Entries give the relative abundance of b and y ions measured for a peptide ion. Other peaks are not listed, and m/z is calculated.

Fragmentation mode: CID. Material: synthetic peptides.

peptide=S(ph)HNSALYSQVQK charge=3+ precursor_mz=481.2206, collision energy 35
    147.11(0.14) y1
    153.04(0.01) b2++
    187.62(0.05) y3++
    251.65(0.04) y4++
    253.57(0.02) b4++
    275.17(0.19) y2
    289.09(0.12) b5++
    295.17(0.25) y5++
    305.06(0.03) b2
    345.63(0.40) b6++
    374.24(0.19) y3
    376.70(1.00) y6++
    419.11(0.22) b3
    427.17(0.61) b7++
    433.24(0.38) y7++
    468.76(0.12) y8++
    470.68(0.13) b8++
    502.30(0.16) y4
    506.14(0.10) b4
    512.28(0.03) y9++
    534.71(0.14) b9++
    569.30(0.03) y10++
    577.18(0.60) b5
    584.25(0.35) b10++
    589.33(0.74) y5
    637.83(0.07) y11++
    648.27(0.77) b11++
    690.26(0.57) b6
    752.39(0.52) y6
    853.32(0.10) b7
    865.48(0.12) y7
    1068.41(0.02) b9

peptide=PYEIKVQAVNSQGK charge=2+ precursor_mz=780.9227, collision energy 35
    261.12(0.13) b2
    332.19(0.03) y3
    390.17(0.42) b3
    419.22(0.08) y4
    503.25(0.30) b4
    514.79(0.02) b9++
    529.80(0.04) y10++
    533.27(0.25) y5
    586.34(0.07) y11++
    615.33(0.03) b11++
    631.34(0.17) b5
    632.34(0.26) y6
    650.86(0.16) y12++
    679.36(0.01) b12++
    703.37(0.36) y7
    707.87(0.05) b13++
    730.41(0.28) b6
    732.40(0.17) y13++
    831.43(0.48) y8
    858.47(0.19) b7
    929.51(0.17) b8
    930.50(1.00) y9
    1028.58(0.28) b9
    1058.60(0.56) y10
    1142.62(0.09) b10
    1171.68(0.29) y11
    1229.65(0.04) b11
    1300.72(0.08) y12
    1357.71(0.06) b12
    1414.73(0.02) b13

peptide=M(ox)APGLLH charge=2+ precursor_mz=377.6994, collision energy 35
    156.08(0.09) y1
    219.08(0.38) b2
    220.14(0.03) y4++
    269.16(0.19) y2
    304.18(0.02) y6++
    316.13(0.01) b3
    439.27(0.03) y4
    486.24(0.03) b5
    536.32(1.00) y5
    599.32(0.05) b6
    607.36(0.02) y6

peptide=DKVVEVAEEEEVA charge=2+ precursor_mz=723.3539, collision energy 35
    244.13(0.02) b2
    318.17(0.01) y3
    343.20(0.03) b3
    442.27(0.19) b4
    447.21(0.03) y4
    564.77(0.09) b10++
    571.31(0.20) b5
    576.25(0.11) y5
    629.30(1.00) b11++
    670.38(0.67) b6
    678.83(0.94) b12++
    705.29(0.24) y6
    741.41(0.22) b7
    776.33(0.29) y7
    870.46(0.21) b8
    875.40(0.13) y8
    999.50(0.10) b9
    1004.44(0.21) y9
    1103.51(0.03) y10
    1128.54(0.12) b10
    1202.58(0.01) y11
    1257.58(0.46) b11

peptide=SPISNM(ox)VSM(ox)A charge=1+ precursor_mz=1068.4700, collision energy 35
    324.12(0.02) y3
    385.21(0.03) b4
    423.19(0.02) y4
    499.25(0.05) b5
    570.23(0.09) y5
    646.29(0.24) b6
    684.27(0.26) y6
    745.35(1.00) b7
    771.30(0.70) y7
    832.39(0.24) b8
    884.39(0.35) y8
    979.42(0.63) b9
    981.44(0.11) y9